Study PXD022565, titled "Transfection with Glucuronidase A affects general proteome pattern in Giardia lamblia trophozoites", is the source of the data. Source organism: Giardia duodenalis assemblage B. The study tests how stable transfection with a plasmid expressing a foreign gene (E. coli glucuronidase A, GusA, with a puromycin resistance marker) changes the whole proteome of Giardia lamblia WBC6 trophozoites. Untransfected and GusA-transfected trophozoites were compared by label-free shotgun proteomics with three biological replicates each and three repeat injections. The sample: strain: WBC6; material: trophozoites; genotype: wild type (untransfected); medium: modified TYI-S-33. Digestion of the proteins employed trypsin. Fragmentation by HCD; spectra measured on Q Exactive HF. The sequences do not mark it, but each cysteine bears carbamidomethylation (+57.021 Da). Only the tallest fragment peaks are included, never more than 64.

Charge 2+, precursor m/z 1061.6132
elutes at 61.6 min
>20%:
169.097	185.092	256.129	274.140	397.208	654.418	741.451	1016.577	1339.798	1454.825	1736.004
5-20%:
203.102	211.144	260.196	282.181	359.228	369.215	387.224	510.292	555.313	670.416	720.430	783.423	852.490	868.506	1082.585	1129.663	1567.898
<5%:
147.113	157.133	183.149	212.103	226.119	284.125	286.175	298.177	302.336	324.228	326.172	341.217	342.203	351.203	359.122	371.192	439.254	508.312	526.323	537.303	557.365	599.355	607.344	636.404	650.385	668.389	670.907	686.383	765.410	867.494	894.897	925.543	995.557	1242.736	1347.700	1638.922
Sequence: TTALPALDPLLFQSPPSILK
Est. probability: 0.99
Modified residues: none; Formula: C100H164N22O28; Theoretical neutral mass: 2121.2085 Da; Precursor error: +1.6 ppm; Intensity explained: 88%; Cleavages seen: 14 of 19; Order taken from the database: P5-A6, F12-Q13, P16-I18
What each peak is: {"y1": 147.113, "int. PA": 169.097, "int. LP-CO": 183.149, "b2-H2O": 185.092, "b2": 203.102, "int. LP": 211.144, "b3-H2O": 256.129, "y2": 260.196, "b3": 274.140, "int. ALP": 282.181, "int. TAL": 286.175, "int. PSI": 298.177, "int. PLL": 324.228, "int. LDP": 326.172, "a4": 359.228, "b4-H2O": 369.215, "b4": 387.224, "int. PALD": 397.208, "int. LDPL": 439.254, "int. PPSIL": 508.312, "b6-H2O": 537.303, "b6": 555.313, "y5": 557.365, "int. PLLFQ": 599.355, "int. PALDPL": 607.344, "y6-H2O": 636.404, "b7-H2O": 650.385, "y6": 654.418, "int. PLLFQS": 686.383, "y7": 741.451, "b8-H2O": 765.410, "b8": 783.423, "y16 2+": 868.506, "y9": 1016.577, "y10": 1129.663, "y11": 1242.736, "y12": 1339.798, "y13": 1454.825, "y14": 1567.898, "y16": 1736.004}